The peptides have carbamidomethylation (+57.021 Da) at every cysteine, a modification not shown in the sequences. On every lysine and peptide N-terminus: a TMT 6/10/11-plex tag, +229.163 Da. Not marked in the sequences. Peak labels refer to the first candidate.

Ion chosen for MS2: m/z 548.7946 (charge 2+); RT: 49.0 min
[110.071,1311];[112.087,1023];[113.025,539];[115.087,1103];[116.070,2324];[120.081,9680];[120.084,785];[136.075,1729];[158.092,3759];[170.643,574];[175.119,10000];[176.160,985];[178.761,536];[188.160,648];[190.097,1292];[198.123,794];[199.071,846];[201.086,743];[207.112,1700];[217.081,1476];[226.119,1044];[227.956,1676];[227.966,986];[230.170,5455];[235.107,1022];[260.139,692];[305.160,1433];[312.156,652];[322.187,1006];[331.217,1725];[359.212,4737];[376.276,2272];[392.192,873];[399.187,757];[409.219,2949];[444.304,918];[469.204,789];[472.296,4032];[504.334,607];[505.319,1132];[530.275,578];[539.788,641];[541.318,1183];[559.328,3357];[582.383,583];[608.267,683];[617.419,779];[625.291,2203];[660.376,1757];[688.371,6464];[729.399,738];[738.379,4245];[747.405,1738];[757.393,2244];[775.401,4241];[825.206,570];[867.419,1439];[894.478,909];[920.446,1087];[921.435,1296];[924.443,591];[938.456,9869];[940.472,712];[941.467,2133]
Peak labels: immonium R-NH3 112.087, immonium F 120.081, y1-NH3+ 158.092, y1+ 175.119, SE-H2O internal 199.071, SF-CO internal 207.112, SE internal 217.081, whole tag 230.170, SF internal 235.107, y2-NH3+ 305.160, y2+ 322.187, a1+ 331.217, b1+ 359.212, y3-NH3+ 392.192, y3+ 409.219, a2+ 444.304, b2+ 472.296, parent-H2O++ 539.788, b3-H2O+ 541.318, b3+ 559.328, y5-NH3+ 608.267, y5+ 625.291, a4+ 660.376, b4+ 688.371, y6+ 738.379, a5+ 747.405, b5-H2O+ 757.393, b5+ 775.401
Top hit: ELSESFR (confidence 0.99)
Elemental formula: C45[13C]4H78N11[15N]O16; Calculated monoisotopic mass: 1095.5763 Da; Bond coverage: 6 of 6; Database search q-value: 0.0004; Taxon: Drosophila melanogaster

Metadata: Species of origin: Drosophila melanogaster. Sample conditions: material: embryos; time: 18-24 h after egg laying; extract: anti-HA immunoprecipitation; mixed conditions: BRWD3-HA IP and Oregon-R control IP, 3 replicates each. Proteins were cut into peptides with trypsin. Tandem mass spectra were obtained on Orbitrap Fusion by means of HCD fragmentation.